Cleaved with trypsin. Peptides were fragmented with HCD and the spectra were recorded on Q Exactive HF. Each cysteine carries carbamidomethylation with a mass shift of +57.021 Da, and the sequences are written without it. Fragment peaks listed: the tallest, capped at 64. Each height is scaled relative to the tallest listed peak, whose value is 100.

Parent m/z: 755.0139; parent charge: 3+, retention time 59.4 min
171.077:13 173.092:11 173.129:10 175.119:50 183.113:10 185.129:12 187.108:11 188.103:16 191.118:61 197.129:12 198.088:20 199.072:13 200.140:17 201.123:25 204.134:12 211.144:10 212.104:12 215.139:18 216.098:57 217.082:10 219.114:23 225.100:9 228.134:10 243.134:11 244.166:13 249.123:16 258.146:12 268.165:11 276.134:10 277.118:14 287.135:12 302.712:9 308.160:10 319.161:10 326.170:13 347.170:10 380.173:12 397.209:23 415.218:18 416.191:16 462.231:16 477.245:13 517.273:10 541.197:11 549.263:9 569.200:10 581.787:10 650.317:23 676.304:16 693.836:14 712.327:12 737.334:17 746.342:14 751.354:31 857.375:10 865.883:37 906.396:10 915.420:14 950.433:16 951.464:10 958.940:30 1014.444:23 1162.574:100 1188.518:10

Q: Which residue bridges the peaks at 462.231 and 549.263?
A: The residue matching the gap of 87.032 is serine (S), residue mass 87.032.

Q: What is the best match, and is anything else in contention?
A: {"AFQSVNDDSHPNSLTTSTADR": "firm"}

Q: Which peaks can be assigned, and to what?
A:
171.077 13 ?
173.092 11 int TA
173.129 10 int SL-CO
175.119 50 y1
183.113 10 int SL-H2O
185.129 12 ?
187.108 11 int SV
188.103 16 int QS-CO
191.118 61 a2
197.129 12 int LT-H2O
198.088 20 int QS-H2O
199.072 13 ?
200.140 17 ?
201.123 25 int SL
204.134 12 ?
211.144 10 ?
212.104 12 int PN
215.139 18 int LT
216.098 57 int QS
217.082 10 ?
219.114 23 b2
225.100 9 int SH
228.134 10 ?
243.134 11 ?
244.166 13 ?
249.123 16 ?
258.146 12 ?
268.165 11 ?
276.134 10 int FQ
277.118 14 ?
287.135 12 ?
302.712 9 ?
308.160 10 ?
319.161 10 ?
326.170 13 ?
347.170 10 b3
380.173 12 ?
397.209 23 ?
415.218 18 ?
416.191 16 b4-H2O
462.231 16 y4
477.245 13 ?
517.273 10 ?
541.197 11 ?
549.263 9 y5
569.200 10 ?
581.787 10 y11++
650.317 23 y6
676.304 16 ?
693.836 14 y13++
712.327 12 ?
737.334 17 ?
746.342 14 ?
751.354 31 y7
857.375 10 y16-NH3++
865.883 37 y16++
906.396 10 y17-H2O++
915.420 14 y17++
950.433 16 y18-NH3++
951.464 10 y9
958.940 30 y18++
1014.444 23 y19-NH3++
1162.574 100 y11
1188.518 10 ?

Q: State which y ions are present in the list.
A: y1, y4, y5, y6, y7, y9, y11, y13, y16, y17 and y18.